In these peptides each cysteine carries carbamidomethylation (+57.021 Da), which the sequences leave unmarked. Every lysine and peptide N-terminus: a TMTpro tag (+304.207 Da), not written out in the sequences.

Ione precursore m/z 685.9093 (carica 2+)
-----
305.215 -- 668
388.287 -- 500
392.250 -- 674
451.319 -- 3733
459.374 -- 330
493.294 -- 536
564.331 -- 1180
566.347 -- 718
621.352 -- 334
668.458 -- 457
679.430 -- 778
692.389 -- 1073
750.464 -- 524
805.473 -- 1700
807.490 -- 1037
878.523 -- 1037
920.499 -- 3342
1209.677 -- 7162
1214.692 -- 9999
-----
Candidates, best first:
- STAGALDK	0.99
Modified residues: only the fixed ones | Cleavages seen: 7 of 7 | Species: Homo sapiens | Stretches of unproven order: none
Fragment ions: 451.319 [y1] | 566.347 [y2] | 679.430 [y3] | 750.464 [y4] | 807.490 [y5] | 878.523 [y6] | 392.250 [b1] | 493.294 [b2] | 564.331 [b3] | 621.352 [b4] | 692.389 [b5] | 805.473 [b6] | 920.499 [b7] | 305.215 [tag ion]

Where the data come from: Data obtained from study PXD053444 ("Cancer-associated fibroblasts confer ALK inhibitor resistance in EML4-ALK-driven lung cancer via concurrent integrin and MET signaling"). Organism(s): Homo sapiens. Sample conditions: run type: fraction series; extract: whole proteome (no phospho-enrichment); tmt channels: vehicle (DMSO) or ALK inhibitor (AL1), monoculture or coculture with fibroblasts, 4 replicates each; fraction: 14. Proteins were proteolysed with trypsin. Instrument used: Q Exactive.